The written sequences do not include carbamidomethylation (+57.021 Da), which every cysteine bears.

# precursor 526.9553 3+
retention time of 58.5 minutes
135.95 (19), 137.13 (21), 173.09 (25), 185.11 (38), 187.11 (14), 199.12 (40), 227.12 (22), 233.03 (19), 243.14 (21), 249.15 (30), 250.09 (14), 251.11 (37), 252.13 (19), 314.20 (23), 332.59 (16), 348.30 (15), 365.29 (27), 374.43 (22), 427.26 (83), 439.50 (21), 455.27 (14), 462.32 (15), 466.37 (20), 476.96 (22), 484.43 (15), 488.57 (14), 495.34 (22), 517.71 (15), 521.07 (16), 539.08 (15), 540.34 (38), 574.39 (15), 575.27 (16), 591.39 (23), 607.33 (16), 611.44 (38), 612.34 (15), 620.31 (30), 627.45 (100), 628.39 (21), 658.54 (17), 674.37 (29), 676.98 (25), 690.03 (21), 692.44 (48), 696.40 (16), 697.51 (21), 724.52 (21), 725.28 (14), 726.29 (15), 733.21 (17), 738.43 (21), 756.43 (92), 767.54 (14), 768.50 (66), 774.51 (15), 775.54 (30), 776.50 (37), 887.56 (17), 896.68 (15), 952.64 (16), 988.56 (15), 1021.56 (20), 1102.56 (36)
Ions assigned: y1 (185.11), a2 (199.12), b2 (227.12), y2 (314.20), y3 (427.26), b8++ (476.96), parent-H2O+++ (521.07), y4 (540.34), b5-NH3 (574.39), b5 (591.39), y10-H2O++ (611.44), y10++ (620.31), y5 (627.45), y5 13C (628.39), b6-H2O (674.37), y11++ (676.98), b6 (692.44), y6-H2O (738.43), y6 (756.43), y7 (887.56), b8 (952.64), y8 (988.56), b9-H2O (1021.56), y9 (1102.56)
Best candidate: IILHNTMESLLER[Label:13C(6)15N(4)]
Confidence: very high, 99%
Modifications: a heavy SILAC label on R13
Formula: C62[13C]6H117N15[15N]4O21S
Error: -2.2 ppm
Protein's organism: Homo sapiens
Observed mass: 1577.844 Da
Order not fixed by the main ion series: none

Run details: The sample was prepared from Homo sapiens. Conditions of this sample: strain: HEK293 Flp-In T-REx; material: whole cell lysate; medium: SILAC DMEM high glucose with 10% dialyzed FBS; time: 72 h after siRNA transfection; silac mix: TRABD siRNA versus non-targeting siRNA. Proteins were digested with trypsin. The mass spectrometer used was Orbitrap Ascend, with HCD as the fragmentation method. The fragment scans are low resolution (about ±0.5 m/z).